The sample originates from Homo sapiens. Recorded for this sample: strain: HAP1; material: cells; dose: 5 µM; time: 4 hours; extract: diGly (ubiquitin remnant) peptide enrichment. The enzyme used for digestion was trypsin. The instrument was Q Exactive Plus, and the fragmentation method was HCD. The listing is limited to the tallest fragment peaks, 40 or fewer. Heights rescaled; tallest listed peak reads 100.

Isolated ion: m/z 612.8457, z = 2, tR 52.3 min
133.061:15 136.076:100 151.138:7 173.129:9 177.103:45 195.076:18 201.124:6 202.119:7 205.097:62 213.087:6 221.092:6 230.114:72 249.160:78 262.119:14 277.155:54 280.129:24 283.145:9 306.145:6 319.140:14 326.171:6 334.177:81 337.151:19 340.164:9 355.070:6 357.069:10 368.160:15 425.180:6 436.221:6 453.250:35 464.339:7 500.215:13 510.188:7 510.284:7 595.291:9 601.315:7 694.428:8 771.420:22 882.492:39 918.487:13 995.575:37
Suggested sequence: TQIGMTESLLK[+4.0251]
Estimated confidence: almost certain, 99%
PTMs: a SILAC label on K11
Formula: C52H89[2H]4N13O18S
Precursor error: +2.9 ppm
Matched intensity: 21%
Backbone bonds with an ion: 5 of 10
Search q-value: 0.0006
Source protein: Nesprin-2 (SYNE2, Q8WXH0)
Protein's organism: Homo sapiens
Fragment ions:
133.061 15 ?
136.076 100 ?
151.138 7 y1
173.129 9 ?
177.103 45 ?
195.076 18 ?
201.124 6 ?
202.119 7 a2
205.097 62 ?
213.087 6 b2-NH3
221.092 6 ?
230.114 72 b2
249.160 78 ?
262.119 14 ?
277.155 54 ?
280.129 24 ?
283.145 9 ?
306.145 6 ?
319.140 14 ?
326.171 6 b3-NH3
334.177 81 ?
337.151 19 ?
340.164 9 ?
355.070 6 ?
357.069 10 ?
368.160 15 ?
425.180 6 ?
436.221 6 ?
453.250 35 ?
464.339 7 y4
500.215 13 ?
510.188 7 ?
510.284 7 ?
595.291 9 ?
601.315 7 ?
694.428 8 y6
771.420 22 ?
882.492 39 y8
918.487 13 ?
995.575 37 y9